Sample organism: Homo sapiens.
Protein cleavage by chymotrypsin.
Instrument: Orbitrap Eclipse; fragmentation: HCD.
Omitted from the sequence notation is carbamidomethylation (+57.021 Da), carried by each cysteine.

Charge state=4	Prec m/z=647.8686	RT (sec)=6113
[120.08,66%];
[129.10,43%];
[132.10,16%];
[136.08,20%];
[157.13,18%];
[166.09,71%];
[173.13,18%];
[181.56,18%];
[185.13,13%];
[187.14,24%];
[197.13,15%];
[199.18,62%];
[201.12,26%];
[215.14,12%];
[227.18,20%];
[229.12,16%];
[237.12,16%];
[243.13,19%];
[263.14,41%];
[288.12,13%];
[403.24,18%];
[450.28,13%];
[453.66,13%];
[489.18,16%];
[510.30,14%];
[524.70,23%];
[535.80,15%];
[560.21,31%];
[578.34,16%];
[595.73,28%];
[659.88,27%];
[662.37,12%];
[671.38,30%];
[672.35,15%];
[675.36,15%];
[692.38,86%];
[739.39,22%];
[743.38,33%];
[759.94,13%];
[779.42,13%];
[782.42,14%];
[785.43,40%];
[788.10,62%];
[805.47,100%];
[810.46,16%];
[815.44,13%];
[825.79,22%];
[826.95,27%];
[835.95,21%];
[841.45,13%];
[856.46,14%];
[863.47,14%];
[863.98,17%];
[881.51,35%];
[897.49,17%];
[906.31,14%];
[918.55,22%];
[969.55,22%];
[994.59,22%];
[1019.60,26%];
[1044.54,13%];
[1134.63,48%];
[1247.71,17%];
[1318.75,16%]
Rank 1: IIGDRQTGKTSIAIDTIINQKRF
Conf.: 99%
Modifications: none; Monoisotopic mass: 2587.4446 Da; Explained intensity: 66%; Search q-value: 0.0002; Species: Homo sapiens; Residues whose order the peaks leave open: G3-G8, S11-I12, K21-R22
Peak assignments: 120.08 is Imm-F; 157.13 is IA-28 internal; 166.09 is y1; 173.13 is SI-28 internal; 185.13 is IA internal; 187.14 is TI-28 internal; 197.13 is TI-18 internal; 199.18 is a2; 201.12 is SI internal; 215.14 is TI internal; 227.18 is b2; 229.12 is ID internal; 403.24 is y6(2+); 450.28 is y3; 510.30 is y8(2+); 535.80 is b10(2+); 578.34 is y4; 659.88 is y11(2+); 662.37 is b13-18(2+); 671.38 is b13(2+); 675.36 is y5-17; 692.38 is y5; 759.94 is y13(2+); 785.43 is b15(2+); 788.10 is y21(3+); 805.47 is y6; 810.46 is y14(2+); 825.79 is y22(3+); 826.95 is b16-18(2+); 835.95 is b16(2+); 841.45 is b8; 918.55 is y7; 969.55 is b9; 1019.60 is y8; 1134.63 is y9; 1247.71 is y10; 1318.75 is y11